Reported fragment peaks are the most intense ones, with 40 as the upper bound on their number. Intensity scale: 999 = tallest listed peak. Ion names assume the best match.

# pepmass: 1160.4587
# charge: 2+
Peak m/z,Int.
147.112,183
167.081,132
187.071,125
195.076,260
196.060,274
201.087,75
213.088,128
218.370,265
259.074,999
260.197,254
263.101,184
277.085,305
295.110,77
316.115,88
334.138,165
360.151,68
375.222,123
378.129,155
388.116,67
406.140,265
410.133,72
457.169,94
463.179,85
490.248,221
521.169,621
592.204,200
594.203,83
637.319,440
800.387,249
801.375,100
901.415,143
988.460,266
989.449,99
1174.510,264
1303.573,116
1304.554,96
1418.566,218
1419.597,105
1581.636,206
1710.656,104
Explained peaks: y1+ +K = 147.112, y2+ +L = 260.197, y3+ +D = 375.222, y4+ +D = 490.248, y5+ +F = 637.319, y6+ +Y = 800.387, y7+ +T = 901.415, y8+ +S = 988.460, y10+ +GE = 1174.510, y11+ +E = 1303.573, y13+ +YD = 1581.636, b2+ +EM[+15.9949] = 277.085, b2-CH4SO+ = 213.088, b2-H2O+ = 259.074, b3-H2O+ = 406.140, b4-H2O+ = 521.169, b5-H2O+ = 592.204, int(DA) = 187.071, int(AE) = 201.087, int(FD) = 263.101, int(M[+15.9949]F) = 295.110, int(DAE) = 316.115, int(FDA) = 334.138, int(FDD) = 378.129, int(FDAE) = 463.179
Best hit: EM[+15.9949]FDAEYDEGESTYFDDLK (confidence 99%)
Monoisotopic mass: 2318.9049 Da; Precursor error: -0.9 ppm; Bonds covered: 12 of 18; From protein: Ribosome biogenesis protein BMS1 homolog (BMS1, Q14692); Position in protein: 834-852; Protein's organism: Homo sapiens; Precursor neutral mass: 2318.903 Da; Residues whose order the peaks leave open: E1-M2, F3-E6, Y7-D8, G10-E11

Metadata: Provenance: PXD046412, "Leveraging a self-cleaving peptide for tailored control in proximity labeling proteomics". Organism(s): Homo sapiens. Recorded for this sample: material: cells; extract: streptavidin pull-down of biotinylated proteins. The protease here was trypsin. Spectra from Q Exactive HF. Note that fragments of known charge are reported as if singly charged.